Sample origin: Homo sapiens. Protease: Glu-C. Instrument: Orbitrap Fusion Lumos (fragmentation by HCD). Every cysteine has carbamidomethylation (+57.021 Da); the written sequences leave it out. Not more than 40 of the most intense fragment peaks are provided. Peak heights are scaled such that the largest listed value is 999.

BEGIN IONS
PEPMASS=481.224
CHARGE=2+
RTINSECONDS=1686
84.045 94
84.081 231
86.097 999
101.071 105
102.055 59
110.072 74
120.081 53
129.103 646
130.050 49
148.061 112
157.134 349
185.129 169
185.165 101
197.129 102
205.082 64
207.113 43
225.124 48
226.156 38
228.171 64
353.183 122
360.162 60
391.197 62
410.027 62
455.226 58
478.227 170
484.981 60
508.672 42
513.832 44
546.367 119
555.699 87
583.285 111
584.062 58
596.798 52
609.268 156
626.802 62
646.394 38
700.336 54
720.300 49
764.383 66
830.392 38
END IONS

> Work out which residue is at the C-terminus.
E, glutamate.

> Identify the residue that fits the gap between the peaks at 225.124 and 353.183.
Spacing 128.059 -> glutamine (Q), residue mass 128.059.

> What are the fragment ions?
148.06 [y1 +E] | 391.20 [y3 +RS] | 478.23 [y4 +S] | 609.27 [y5 +M] | 225.12 [b2 +[Gln->pyro-Glu]-QL] | 353.18 [b3 +Q] | 130.05 [y1-H2O] | 720.30 [y6-NH3] | 360.16 [y6-H2O(2+)] | 207.11 [b2-H2O] | 84.05 [a1] | 197.13 [a2] | 86.10 [imm(L/I)] | 101.07 [imm(Q)] | 102.06 [imm(E)]

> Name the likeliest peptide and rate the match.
{"[Gln->pyro-Glu]-QLQMSRSE": "almost certain"}

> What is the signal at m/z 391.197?
The ion y3 accounts for m/z 391.197: the last 3 residues (RSE), charge 1+.